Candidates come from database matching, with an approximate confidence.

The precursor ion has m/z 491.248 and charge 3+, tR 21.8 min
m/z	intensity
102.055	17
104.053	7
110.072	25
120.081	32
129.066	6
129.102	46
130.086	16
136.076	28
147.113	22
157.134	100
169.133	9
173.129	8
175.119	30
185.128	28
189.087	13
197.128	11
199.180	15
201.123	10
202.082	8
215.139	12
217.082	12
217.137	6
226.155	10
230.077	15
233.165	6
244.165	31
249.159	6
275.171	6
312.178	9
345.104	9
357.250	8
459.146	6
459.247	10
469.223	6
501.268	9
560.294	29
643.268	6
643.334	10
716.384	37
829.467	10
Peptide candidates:
1. IANDNDLGVTFHR [confident]
From protein: PF03932 family protein CutC (cutC, B6EK72)
Fragment annotation: {"y1": 175.119, "y2": 312.178, "y3": 459.247, "y4": 560.294, "y6": 716.384, "y7": 829.467, "b2": 185.128, "b6": 643.268, "a2": 157.134, "int. VT-CO": 173.129, "int. VT": 201.123, "int. ND-CO": 202.082, "int. ND": 230.077, "int. DND": 345.104, "int. NDND": 459.146, "imm. H": 110.072, "imm. F": 120.081}

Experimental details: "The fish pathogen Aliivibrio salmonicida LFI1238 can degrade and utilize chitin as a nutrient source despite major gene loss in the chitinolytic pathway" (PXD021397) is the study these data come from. Sample origin: Aliivibrio salmonicida LFI1238. Recorded for this sample: strain: LFI1238; medium: minimal medium with 1% beta-chitin as sole carbon source; time: mid-exponential phase. The sample was digested using trypsin. Tandem mass spectra were obtained on Q Exactive by means of HCD fragmentation.